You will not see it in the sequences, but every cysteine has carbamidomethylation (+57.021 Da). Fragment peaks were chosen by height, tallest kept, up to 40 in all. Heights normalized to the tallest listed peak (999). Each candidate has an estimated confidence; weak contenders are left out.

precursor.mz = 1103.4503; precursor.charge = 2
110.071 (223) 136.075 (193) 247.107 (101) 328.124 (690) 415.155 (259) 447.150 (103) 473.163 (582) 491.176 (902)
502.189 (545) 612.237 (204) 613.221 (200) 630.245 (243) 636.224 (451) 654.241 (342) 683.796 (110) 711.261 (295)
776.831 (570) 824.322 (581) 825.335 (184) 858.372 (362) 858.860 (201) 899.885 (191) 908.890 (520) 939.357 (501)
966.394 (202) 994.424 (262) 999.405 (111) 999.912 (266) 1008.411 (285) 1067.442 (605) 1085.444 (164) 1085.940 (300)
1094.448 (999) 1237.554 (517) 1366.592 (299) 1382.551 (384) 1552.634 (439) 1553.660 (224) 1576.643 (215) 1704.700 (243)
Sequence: (pyro)-QYDTYGEEGLKDGHQSSHGD, 99%
Mods: cyclisation to pyroglutamate on the N-terminus
Formula: C92H128N26O38
Monoisotopic mass: 2204.8883 Da
Error: -1.0 ppm
Intensity explained: 90%
Protein match: DnaJ homolog subfamily B member 11 (DNAJB11, Q9UBS4)
Location: 85-104
Explained peaks: 110.071 [imm H], 136.075 [imm Y], 247.107 [a2], 328.124 [y3], 415.155 [y4], 473.163 [b4-18], 491.176 [b4], 502.189 [y5], 612.237 [y6-18], 613.221 [y6-17], 630.245 [y6], 636.224 [b5-18], 654.241 [b5], 683.796 [y13^2], 711.261 [b6], 776.831 [y15^2], 824.322 [y8], 858.372 [y16^2], 899.885 [y17-18^2], 908.890 [y17^2], 939.357 [y9], 966.394 [y18^2], 999.405 [b18-18^2], 999.912 [b18-17^2], 1008.411 [b18^2], 1067.442 [y10], 1094.448 [precursor-18^2], 1237.554 [y12], 1366.592 [y13], 1382.551 [b12], 1552.634 [y15], 1576.643 [b14], 1704.700 [b15]

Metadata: The sample was prepared from Homo sapiens. Fragmentation was carried out by HCD.